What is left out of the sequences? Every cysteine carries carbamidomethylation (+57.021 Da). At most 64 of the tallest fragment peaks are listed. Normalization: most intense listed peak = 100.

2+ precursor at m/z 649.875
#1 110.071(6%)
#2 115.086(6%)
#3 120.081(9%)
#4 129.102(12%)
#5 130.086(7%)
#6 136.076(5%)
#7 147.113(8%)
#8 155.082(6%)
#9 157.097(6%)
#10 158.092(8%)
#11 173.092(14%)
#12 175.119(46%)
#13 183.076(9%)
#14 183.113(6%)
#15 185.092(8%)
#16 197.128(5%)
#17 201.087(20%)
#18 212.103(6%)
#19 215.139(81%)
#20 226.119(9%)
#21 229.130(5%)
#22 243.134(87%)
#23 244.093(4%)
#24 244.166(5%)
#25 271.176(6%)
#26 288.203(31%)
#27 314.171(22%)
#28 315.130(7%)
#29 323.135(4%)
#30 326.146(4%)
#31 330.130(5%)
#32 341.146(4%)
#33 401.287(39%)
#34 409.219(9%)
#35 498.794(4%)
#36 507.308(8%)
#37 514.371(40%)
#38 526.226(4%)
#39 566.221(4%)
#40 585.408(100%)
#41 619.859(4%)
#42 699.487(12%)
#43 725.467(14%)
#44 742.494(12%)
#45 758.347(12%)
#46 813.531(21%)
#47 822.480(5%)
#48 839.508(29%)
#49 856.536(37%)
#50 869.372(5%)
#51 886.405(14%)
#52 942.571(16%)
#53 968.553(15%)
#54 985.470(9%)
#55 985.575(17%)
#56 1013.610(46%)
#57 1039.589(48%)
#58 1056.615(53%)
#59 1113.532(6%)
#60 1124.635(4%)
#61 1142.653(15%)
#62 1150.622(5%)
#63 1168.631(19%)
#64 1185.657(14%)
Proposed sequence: IEAENR(+0.98)ALILR
Certainty: firm
Other candidates: n/a
Modified residues: citrullination on R6
Formula: C56H99N17O18
Explained intensity: 71%
Bond coverage: 10 of 10
Species: Homo sapiens
Measured neutral mass: 1297.735 Da
Interpreted peaks: 158.092 y1-NH3+ | 173.092 int EA-CO | 175.119 y1+ | 183.076 int EA-H2O | 201.087 int EA | 215.139 a2+ | 229.130 int R(+0.98)A | 243.134 b2+ | 244.093 int EN | 271.176 y2-NH3+ | 288.203 y2+ | 314.171 b3+ | 315.130 int AEN | 330.130 int EAE | 401.287 y3+ | 514.371 y4+ | 585.408 y5+ | 725.467 y6-NH3+ | 742.494 y6+ | 839.508 y7-NH3+ | 856.536 y7+ | 968.553 y8-NH3+ | 985.575 y8+ | 1039.589 y9-NH3+ | 1056.615 y9+ | 1124.635 b10+ | 1168.631 y10-NH3+ | 1185.657 y10+

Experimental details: The sample was sourced from Homo sapiens. Sample details: clinical group: histologically normal; time: adult; material: spinal cord; extract: SDS-PAGE gel protein fractionation; method: gel fractionation, LTQ Orbitrap Elite; fraction: 04. The peptides come from proteins digested with trypsin. Fragmentation mode: HCD.